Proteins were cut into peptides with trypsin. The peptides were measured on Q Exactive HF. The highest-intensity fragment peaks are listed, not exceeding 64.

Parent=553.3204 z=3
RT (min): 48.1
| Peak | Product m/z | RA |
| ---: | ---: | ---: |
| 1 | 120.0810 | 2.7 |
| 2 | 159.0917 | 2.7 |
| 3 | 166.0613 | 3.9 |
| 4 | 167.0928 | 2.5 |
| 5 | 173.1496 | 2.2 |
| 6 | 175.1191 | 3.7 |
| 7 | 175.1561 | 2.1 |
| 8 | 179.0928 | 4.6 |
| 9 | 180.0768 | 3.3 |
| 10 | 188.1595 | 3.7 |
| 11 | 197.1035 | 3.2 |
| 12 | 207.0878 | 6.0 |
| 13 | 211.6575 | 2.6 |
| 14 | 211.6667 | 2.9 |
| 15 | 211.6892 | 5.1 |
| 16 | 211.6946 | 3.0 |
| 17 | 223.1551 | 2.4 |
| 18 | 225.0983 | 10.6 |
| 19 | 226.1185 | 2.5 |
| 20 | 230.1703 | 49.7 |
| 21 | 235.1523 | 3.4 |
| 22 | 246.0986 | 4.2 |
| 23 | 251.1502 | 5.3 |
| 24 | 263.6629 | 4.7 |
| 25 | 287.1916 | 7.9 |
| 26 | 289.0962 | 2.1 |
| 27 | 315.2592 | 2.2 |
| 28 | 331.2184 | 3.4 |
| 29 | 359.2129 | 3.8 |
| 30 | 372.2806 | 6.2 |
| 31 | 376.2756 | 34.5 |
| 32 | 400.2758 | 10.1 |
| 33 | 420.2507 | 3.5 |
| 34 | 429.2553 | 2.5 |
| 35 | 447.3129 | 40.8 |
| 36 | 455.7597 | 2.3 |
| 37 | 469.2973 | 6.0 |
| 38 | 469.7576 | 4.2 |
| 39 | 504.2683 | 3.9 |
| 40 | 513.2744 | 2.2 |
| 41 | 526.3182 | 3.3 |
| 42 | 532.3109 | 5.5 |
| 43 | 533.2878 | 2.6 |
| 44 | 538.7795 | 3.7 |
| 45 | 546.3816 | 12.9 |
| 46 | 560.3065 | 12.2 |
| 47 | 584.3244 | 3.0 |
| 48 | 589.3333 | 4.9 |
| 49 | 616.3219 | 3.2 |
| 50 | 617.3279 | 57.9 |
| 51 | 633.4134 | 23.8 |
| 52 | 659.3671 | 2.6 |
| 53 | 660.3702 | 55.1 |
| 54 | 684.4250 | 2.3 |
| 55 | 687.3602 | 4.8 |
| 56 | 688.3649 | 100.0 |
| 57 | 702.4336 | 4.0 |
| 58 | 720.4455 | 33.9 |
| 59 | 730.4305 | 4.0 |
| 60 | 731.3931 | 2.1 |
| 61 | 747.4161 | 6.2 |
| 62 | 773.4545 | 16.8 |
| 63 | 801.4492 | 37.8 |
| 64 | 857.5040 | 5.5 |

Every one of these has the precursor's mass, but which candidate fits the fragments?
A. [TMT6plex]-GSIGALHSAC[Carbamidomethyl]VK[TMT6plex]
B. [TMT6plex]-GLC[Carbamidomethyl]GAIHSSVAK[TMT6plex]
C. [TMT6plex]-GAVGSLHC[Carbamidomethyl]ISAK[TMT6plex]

Answer: B
b and y ions that find a matching peak: 2 for A, 15 for B and 3 for C.

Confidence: firm, 99%
Fragment assignments:
m/z 688.3649: b5
m/z 617.3279: b4
m/z 660.3702: a5
m/z 230.1703: cleaved tag
m/z 447.3129: y2
m/z 801.4492: b6
m/z 376.2756: y1
m/z 720.4455: y5
m/z 633.4134: y4
m/z 773.4545: a6
m/z 546.3816: y3
m/z 560.3065: b3
m/z 225.0983: int(HS)
m/z 400.2758: b2
m/z 287.1916: b1
m/z 372.2806: a2
m/z 207.0878: int(HS-H2O)
m/z 532.3109: a3
m/z 857.5040: y6
m/z 251.1502: int(IH)
m/z 589.3333: a4
m/z 469.7576: b7 2+
m/z 702.4336: y5-H2O
m/z 504.2683: b8-H2O 2+
m/z 420.2507: y6-H2O 2+
m/z 197.1035: int(HS-CO)
m/z 429.2553: y6 2+
m/z 223.1551: int(IH-CO)
m/z 513.2744: b8 2+
m/z 289.0962: int(C[Carbamidomethyl]GA)